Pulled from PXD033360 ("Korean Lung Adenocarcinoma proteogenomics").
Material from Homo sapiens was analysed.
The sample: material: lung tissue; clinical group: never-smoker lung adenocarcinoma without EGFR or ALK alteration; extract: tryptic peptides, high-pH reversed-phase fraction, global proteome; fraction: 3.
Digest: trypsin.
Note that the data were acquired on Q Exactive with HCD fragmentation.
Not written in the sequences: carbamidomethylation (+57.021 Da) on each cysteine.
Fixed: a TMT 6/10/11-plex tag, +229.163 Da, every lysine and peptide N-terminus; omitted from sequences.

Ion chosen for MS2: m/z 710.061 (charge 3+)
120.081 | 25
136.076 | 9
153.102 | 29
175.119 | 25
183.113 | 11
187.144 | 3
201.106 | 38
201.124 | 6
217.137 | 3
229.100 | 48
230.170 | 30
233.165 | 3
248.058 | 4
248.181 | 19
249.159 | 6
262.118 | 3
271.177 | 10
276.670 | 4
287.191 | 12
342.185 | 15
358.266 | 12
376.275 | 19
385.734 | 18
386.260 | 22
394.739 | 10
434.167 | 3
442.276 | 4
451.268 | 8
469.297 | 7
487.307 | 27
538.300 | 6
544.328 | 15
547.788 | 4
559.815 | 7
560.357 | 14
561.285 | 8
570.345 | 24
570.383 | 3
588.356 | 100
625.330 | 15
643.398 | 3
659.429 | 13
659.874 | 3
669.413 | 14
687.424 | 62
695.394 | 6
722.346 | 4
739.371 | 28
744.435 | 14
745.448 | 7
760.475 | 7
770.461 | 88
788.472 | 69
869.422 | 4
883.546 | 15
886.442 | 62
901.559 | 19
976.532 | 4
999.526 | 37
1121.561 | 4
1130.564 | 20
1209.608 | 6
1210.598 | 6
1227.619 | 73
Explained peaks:
y1 175.119
y3 451.268
y4 538.300
y5 625.330
y6 739.371
y7 886.442
y8 999.526
y9 1130.564
y10 1227.619
b1 287.191
b2 386.260
b3 487.307
b4 588.356
b5 687.424
b6 788.472
b7 901.559
y2-NH3 271.177
y6-NH3 722.346
y7-NH3 869.422
y10-H2O 1209.608
y10-NH3 1210.598
b3-H2O 469.297
b4-H2O 570.345
b5-H2O 669.413
b6-H2O 770.461
b7-H2O 883.546
a2 358.266
a4 560.357
a5 659.429
a6 760.475
int. VT-H2O 183.113
int. PM-CO 201.106
int. VT 201.124
int. PM 229.100
int. FN 262.118
int. LPM 342.185
imm F 120.081
imm Y 136.076
intact tag 230.170
Candidate: GVTTVTLPMIFNSSYLR
Certainty: confident
Modifications: only the fixed ones | Formula: C94[13C]4H159N22[15N]O27S | Calculated mass: 2127.1601 Da | Matched intensity: 83% | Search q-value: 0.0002 | Protein match: E3 ubiquitin-protein ligase MYCBP2 (MYCBP2, O75592) | Precursor neutral mass: 2127.161 Da | Residues the ladder does not order: Y15-L16